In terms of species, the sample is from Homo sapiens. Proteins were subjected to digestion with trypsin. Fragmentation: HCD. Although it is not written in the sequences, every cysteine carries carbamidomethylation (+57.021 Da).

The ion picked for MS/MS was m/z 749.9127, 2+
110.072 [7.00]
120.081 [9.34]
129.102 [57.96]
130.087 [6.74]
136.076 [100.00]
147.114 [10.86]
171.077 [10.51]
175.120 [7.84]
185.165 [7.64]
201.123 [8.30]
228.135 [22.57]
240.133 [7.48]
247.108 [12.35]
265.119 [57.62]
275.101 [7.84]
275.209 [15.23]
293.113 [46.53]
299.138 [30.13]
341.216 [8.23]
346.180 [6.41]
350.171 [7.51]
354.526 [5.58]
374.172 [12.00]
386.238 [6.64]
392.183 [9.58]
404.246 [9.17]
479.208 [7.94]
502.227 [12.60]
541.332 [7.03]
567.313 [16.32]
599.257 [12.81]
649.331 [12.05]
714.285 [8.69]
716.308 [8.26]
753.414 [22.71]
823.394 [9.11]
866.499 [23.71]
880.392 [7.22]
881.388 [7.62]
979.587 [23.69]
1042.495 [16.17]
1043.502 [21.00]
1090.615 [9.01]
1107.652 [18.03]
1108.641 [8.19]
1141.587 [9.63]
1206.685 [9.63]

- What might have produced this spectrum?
  EYVQLISVYEKK
Confidence: 0.99

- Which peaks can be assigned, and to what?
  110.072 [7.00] ?
120.081 [9.34] ?
129.102 [57.96] y1-H2O
130.087 [6.74] y1-NH3
136.076 [100.00] imm Y
147.114 [10.86] y1
171.077 [10.51] ?
175.120 [7.84] ?
185.165 [7.64] ?
201.123 [8.30] IS internal
228.135 [22.57] VQ internal
240.133 [7.48] ?
247.108 [12.35] ?
265.119 [57.62] a2
275.101 [7.84] b2-H2O
275.209 [15.23] y2
293.113 [46.53] b2
299.138 [30.13] ?
341.216 [8.23] ?
346.180 [6.41] ?
350.171 [7.51] SVY internal
354.526 [5.58] ?
374.172 [12.00] b3-H2O
386.238 [6.64] y3-H2O
392.183 [9.58] b3
404.246 [9.17] y3
479.208 [7.94] ?
502.227 [12.60] b4-H2O
541.332 [7.03] ?
567.313 [16.32] y4
599.257 [12.81] ?
649.331 [12.05] ?
714.285 [8.69] ?
716.308 [8.26] ?
753.414 [22.71] y6
823.394 [9.11] ?
866.499 [23.71] y7
880.392 [7.22] ?
881.388 [7.62] ?
979.587 [23.69] y8
1042.495 [16.17] ?
1043.502 [21.00] ?
1090.615 [9.01] y9-NH3
1107.652 [18.03] y9
1108.641 [8.19] ?
1141.587 [9.63] ?
1206.685 [9.63] ?

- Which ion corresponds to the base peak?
  m/z 136.076 is labelled imm Y, which refers to the immonium ion of tyrosine.

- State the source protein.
  Olfactomedin-4 (OLFM4, Q6UX06), residues 122 to 133.

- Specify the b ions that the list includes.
  b2 and b3.